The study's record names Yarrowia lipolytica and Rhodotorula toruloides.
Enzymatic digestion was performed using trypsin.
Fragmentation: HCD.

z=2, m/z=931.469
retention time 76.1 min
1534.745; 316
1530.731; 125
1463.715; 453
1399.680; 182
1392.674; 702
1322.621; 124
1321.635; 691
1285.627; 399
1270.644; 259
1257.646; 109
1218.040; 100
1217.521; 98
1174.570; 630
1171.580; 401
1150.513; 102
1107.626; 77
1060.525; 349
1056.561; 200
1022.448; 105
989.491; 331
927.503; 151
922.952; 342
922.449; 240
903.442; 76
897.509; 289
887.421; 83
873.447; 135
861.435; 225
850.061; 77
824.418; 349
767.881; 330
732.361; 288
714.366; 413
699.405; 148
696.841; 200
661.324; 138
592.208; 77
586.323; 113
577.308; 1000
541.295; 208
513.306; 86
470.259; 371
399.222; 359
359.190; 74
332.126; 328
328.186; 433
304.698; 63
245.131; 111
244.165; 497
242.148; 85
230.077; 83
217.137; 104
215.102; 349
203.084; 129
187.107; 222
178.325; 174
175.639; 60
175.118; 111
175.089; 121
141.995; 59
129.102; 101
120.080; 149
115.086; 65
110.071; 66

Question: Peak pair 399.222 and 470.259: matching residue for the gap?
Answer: It works out to 71.037, which fits alanine (A) (residue mass 71.037).

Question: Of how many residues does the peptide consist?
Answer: The peptide has 17 residues.

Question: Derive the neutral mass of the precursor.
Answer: 1860.923 Da, which is the difference m/z − 1.00728 multiplied by 2.

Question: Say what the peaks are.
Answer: 175.118 is y1; 577.308 is y5; 714.366 is y6; 861.435 is y7; 989.491 is y8; 1060.525 is y9; 1174.570 is y10; 1321.635 is y11; 661.324 is y11++; 1392.674 is y12; 696.841 is y12++; 1463.715 is y13; 732.361 is y13++; 1534.745 is y14; 767.881 is y14++; 824.418 is y15++; 215.102 is b2; 328.186 is b3; 399.222 is b4; 470.259 is b5; 541.295 is b6; 873.447 is b9; 1285.627 is b12; 187.107 is a2; 922.952 is precursor-NH3++; 110.071 is immonium H; 120.080 is immonium F

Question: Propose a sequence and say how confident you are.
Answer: DVLAAAFNAQFHPTGFR
Chance of being right: 99%
Lower-ranked matches: none found

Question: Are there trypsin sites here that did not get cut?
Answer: There are none.